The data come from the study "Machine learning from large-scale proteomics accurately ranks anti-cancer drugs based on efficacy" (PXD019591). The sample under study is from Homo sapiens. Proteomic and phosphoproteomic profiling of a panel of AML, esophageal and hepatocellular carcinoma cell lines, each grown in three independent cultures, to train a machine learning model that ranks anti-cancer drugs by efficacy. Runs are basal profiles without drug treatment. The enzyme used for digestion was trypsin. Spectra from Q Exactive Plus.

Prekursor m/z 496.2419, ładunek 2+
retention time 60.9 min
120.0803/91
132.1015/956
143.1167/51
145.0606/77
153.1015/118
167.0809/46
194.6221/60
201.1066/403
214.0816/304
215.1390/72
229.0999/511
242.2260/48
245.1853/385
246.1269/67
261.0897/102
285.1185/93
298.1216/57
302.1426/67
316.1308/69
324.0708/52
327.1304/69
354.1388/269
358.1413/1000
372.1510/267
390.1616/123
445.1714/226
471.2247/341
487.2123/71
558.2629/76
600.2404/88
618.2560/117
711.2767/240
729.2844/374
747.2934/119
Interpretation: SGSASPMELL (99%)
Elemental formula: C41H70N10O16S; Cleavages seen: 6 of 9; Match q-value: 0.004; Species: Homo sapiens; Precursor neutral mass: 990.469 Da; Order taken from the database: S1-G2, S3-S5
Annotation:
120.0803/91 unassigned
132.1015/956 y1
143.1167/51 unassigned
145.0606/77 b2
153.1015/118 unassigned
167.0809/46 unassigned
194.6221/60 unassigned
201.1066/403 int. PM-CO
214.0816/304 b3-H2O
215.1390/72 unassigned
229.0999/511 int. PM
242.2260/48 unassigned
245.1853/385 y2
246.1269/67 unassigned
261.0897/102 int. ME
285.1185/93 b4-H2O
298.1216/57 int. SPM-H2O
302.1426/67 unassigned
316.1308/69 int. SPM
324.0708/52 unassigned
327.1304/69 unassigned
354.1388/269 unassigned
358.1413/1000 int. PME
372.1510/267 b5-H2O
390.1616/123 b5
445.1714/226 int. SPME
471.2247/341 int. PMEL
487.2123/71 b6
558.2629/76 unassigned
600.2404/88 b7-H2O
618.2560/117 b7
711.2767/240 unassigned
729.2844/374 b8-H2O
747.2934/119 b8